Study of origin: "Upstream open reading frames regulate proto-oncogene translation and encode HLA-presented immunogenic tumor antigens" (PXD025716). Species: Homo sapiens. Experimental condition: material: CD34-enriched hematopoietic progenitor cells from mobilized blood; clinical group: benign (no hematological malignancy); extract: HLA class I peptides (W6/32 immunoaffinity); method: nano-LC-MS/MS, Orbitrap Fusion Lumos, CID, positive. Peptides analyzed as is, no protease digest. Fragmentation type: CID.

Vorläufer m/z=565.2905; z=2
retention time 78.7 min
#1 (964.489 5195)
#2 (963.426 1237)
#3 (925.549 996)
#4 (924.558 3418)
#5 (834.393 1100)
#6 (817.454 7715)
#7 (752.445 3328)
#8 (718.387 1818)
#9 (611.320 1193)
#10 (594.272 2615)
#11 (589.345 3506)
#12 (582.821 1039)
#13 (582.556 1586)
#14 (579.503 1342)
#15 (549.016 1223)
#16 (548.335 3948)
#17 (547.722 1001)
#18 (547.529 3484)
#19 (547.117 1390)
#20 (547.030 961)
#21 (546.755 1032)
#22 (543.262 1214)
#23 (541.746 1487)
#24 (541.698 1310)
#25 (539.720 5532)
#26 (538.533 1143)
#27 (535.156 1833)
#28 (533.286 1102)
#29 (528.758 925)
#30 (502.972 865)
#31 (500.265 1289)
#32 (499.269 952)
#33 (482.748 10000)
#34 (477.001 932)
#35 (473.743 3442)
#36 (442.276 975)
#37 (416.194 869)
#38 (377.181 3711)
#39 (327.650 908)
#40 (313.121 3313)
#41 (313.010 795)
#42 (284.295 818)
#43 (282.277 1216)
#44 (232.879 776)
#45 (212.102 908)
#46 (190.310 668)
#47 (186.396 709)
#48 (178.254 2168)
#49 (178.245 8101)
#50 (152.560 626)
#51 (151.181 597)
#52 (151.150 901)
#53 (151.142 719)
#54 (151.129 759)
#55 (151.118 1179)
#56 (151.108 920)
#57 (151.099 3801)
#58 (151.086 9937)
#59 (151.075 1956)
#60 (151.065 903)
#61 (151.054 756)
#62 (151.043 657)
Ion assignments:
313.121: y2
442.276: b4
473.743: b8-18^2
482.748: b8^2
533.286: p-64^2
589.345: b5
718.387: b6
817.454: b7
964.489: b8
Candidates:
#1 RTALFEVM(+15.99)F 99%
Monoisotopic mass: 1128.5638 Da
Bond coverage: 5 of 8
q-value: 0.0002
Protein match: Serine/threonine-protein phosphatase 4 regulatory subunit 3A (PPP4R3A, Q6IN85)
Position in protein: 204-212
Taxon: Homo sapiens